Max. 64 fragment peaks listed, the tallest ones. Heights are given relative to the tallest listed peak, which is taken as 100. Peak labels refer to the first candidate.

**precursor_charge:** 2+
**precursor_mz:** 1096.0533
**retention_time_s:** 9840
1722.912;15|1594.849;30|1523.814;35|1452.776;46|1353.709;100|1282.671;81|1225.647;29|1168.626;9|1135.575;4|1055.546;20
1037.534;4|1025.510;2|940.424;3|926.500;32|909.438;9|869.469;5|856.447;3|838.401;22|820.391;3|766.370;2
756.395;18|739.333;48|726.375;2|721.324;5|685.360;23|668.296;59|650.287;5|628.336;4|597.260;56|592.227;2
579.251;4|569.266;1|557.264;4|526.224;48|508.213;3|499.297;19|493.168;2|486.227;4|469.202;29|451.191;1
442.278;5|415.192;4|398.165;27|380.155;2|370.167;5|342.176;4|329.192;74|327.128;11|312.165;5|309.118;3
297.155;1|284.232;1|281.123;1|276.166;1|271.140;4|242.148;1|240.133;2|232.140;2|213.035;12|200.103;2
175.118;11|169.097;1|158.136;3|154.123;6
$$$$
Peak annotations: y1 = 175.118; internal GAA = 200.103; y2 = 232.140; internal AAV = 242.148; internal AAGA = 271.140; b4-H2O = 309.118; y3-NH3 = 312.165; b4 = 327.128; y3 = 329.192; b5-H2O = 380.155; b5 = 398.165; y4 = 442.278; b6-H2O = 451.191; b6 = 469.202; y5 = 499.297; b7-H2O = 508.213; b7 = 526.224; a8 = 569.266; b8-H2O = 579.251; b8 = 597.260; y6 = 628.336; b9-H2O = 650.287; b9 = 668.296; y7 = 685.360; b10-H2O = 721.324; b10 = 739.333; y8 = 756.395; b11-H2O = 820.391; b11 = 838.401; b12 = 909.438; y10 = 926.500; y11-H2O = 1037.534; y11 = 1055.546; y12 = 1168.626; y13 = 1225.647; y14 = 1282.671; y15 = 1353.709; y16 = 1452.776; y17 = 1523.814; y18 = 1594.849; y20 = 1722.912
Rank 1: [Gln->pyro-Glu]-QASGAAGAAAVAGGLEGLAGEGLPGR
Reliability: 99%
Modifications: cyclisation to pyroglutamate on the N-terminus
Molecular formula: C92H151N29O33
Monoisotopic mass: 2190.1029 Da
Mass error: -5.0 ppm
Explained intensity: 92%
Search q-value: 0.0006
Protein: Uncharacterized protein (CHLRE_02g109900v5, A0A2K3E2U2)
Residues: 181-206

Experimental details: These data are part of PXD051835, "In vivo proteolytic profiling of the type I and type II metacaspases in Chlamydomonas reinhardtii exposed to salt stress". Sample from Chlamydomonas reinhardtii. Cell lysis, protein N-termini and lysines butyrylated with light (wild type) or heavy 13C4 (mutant) NHS-butyrate, 1:1 mixing, ArgC-like trypsin digestion, SCX N-terminal peptide enrichment, methionine oxidation; nanoLC C18, Q Exactive HF DDA top-8. The proteins underwent trypsin digestion. Instrument used: Q Exactive HF.